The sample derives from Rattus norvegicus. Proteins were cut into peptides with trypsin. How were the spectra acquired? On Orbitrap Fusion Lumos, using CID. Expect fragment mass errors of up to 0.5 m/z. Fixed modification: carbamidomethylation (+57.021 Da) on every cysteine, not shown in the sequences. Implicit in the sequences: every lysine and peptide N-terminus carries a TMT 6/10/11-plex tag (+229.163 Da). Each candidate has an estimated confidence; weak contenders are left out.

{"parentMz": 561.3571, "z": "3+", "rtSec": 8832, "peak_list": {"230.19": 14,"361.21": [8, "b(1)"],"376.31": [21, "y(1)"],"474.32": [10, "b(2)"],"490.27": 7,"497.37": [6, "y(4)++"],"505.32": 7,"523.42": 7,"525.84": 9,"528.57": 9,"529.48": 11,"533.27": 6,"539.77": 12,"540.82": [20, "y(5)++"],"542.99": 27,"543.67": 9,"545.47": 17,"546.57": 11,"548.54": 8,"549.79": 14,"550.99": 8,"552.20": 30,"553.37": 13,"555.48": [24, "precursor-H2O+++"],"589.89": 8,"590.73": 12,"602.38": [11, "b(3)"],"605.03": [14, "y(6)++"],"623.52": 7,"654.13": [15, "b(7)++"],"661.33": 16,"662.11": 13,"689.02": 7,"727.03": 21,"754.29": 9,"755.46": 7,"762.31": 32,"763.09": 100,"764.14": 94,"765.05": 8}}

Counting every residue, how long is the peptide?
Number of residues: 8.

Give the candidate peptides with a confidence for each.
MLQSFIKK
How sure: 99%

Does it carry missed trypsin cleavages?
The missed-cleavage count is 1, with no cut after K7.